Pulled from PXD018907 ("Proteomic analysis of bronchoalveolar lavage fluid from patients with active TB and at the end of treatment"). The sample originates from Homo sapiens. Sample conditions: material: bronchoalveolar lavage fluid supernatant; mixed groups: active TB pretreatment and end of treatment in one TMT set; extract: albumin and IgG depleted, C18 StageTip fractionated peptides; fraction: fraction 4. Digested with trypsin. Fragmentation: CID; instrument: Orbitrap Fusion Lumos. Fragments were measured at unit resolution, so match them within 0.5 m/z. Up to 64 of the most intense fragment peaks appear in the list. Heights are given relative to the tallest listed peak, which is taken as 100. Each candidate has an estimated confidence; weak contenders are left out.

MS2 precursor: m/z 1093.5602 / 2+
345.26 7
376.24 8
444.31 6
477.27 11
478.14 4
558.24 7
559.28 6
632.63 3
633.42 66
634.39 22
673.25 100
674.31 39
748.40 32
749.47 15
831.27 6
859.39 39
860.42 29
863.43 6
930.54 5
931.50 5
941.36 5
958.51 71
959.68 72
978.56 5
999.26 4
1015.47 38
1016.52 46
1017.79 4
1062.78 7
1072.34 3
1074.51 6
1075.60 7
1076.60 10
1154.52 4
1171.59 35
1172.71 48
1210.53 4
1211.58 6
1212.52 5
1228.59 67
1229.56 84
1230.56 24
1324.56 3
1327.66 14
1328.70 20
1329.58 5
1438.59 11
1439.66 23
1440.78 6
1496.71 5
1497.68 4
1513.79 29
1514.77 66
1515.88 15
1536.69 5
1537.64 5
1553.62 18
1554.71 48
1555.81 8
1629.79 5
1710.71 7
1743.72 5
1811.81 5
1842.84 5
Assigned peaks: {"y1": 376.24, "y2": 477.27, "y4": 633.42, "y5": 748.40, "y6": 863.43, "y8": 1074.51, "y9": 1171.59, "y10": 1228.59, "y11": 1327.66, "y12": 1513.79, "b1": 345.26, "b2": 444.31, "b3": 558.24, "b4": 673.25, "b5": 859.39, "b6": 958.51, "b7": 1015.47, "b11": 1438.59, "b12": 1553.62, "y9-NH3": 1154.52, "y10-H2O": 1210.53, "y10-NH3": 1211.58, "y12-NH3": 1496.71, "b6-NH3": 941.36, "b12-NH3": 1536.69, "a5": 831.27, "a6": 930.54, "y2 13C": 478.14, "y4 13C": 634.39, "b4 13C": 674.31, "y5 13C": 749.47, "y10-NH3 13C": 1212.52, "y12-NH3 13C": 1497.68, "b12-NH3 13C": 1537.64}
Possible sequences:
1. (+229.16)-DVNDWVGPPNDN(+0.98)GVTK(+229.16) - 99%
Modifications: a TMT 6/10/11-plex tag on the N-terminus, deamidation on N12 and a TMT 6/10/11-plex tag on K16
Theoretical neutral mass: 2185.1057 Da
Precursor error: +0.1 ppm
Matched intensity: 55%
Backbone bonds with an ion: 13 of 15
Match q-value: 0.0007
Protein match: Alpha-amylase 1A (AMY1A, P0DUB6)
Neutral mass: 2185.106 Da
Stretches of unproven order: P9-N10, G13-V14